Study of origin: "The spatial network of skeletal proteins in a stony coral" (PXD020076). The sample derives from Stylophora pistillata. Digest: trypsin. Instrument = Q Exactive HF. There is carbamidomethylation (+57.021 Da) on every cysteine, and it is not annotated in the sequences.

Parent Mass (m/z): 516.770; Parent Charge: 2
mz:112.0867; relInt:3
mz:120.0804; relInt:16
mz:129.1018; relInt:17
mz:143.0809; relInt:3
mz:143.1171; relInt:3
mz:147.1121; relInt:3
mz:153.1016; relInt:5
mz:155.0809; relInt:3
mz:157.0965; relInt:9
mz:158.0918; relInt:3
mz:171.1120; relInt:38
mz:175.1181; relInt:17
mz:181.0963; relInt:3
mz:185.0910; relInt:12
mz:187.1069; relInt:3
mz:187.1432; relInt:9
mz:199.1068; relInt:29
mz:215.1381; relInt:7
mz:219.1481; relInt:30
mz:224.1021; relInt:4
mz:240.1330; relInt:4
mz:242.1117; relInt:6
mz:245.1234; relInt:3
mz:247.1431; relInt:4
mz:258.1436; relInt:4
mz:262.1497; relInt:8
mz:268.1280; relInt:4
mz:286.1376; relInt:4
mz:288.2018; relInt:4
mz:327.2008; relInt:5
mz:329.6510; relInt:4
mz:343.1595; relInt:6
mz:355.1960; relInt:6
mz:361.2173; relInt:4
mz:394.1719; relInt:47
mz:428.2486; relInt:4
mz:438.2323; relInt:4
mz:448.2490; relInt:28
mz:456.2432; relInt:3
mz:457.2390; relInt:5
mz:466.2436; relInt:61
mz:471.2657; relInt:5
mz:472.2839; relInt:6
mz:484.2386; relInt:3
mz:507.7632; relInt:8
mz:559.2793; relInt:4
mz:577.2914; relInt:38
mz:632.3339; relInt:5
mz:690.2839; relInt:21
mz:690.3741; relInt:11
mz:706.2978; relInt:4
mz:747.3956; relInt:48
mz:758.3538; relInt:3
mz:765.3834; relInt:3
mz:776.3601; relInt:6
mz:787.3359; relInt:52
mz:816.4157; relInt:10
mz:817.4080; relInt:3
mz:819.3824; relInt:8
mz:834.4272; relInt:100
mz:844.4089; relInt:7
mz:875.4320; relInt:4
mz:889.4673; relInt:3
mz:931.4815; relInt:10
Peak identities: y1 +R 175.1181; y2 +S 262.1497; y3 +V 361.2173; y4 +S 448.2490; y5 +E 577.2914; y6 +L 690.3741; y7 +G 747.3956; y8 +S 834.4272; y9 +P 931.4815; y9++ 466.2436; b2 +TP 199.1068; b3 +S 286.1376; b4 +G 343.1595; b5 +L 456.2432; y1-NH3 158.0918; y2-NH3 245.1234; y5-H2O 559.2793; y8-H2O 816.4157; y8-NH3 817.4080; y9-H2O++ 457.2390; b2-H2O 181.0963; b3-H2O 268.1280; b5-H2O 438.2323; a2 171.1120; a3 258.1436; a5 428.2486; precursor-H2O++ 507.7632; internal-PS-CO 157.0965; internal-PS 185.0910; internal-SV 187.1069; internal-PSG-H2O 224.1021; internal-PSG 242.1117; internal-PSGL 355.1960; internal-PSGLE 484.2386; immonium R-NH3 112.0867
Putative IDs:
1. TPSGLESVSR 99%
Bond coverage: 9 of 9
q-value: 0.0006
Protein: DNA double-strand break repair Rad50 ATPase (rad50, A0A2B4RUN1)
Protein positions: 1998-2007
Species: Stylophora pistillata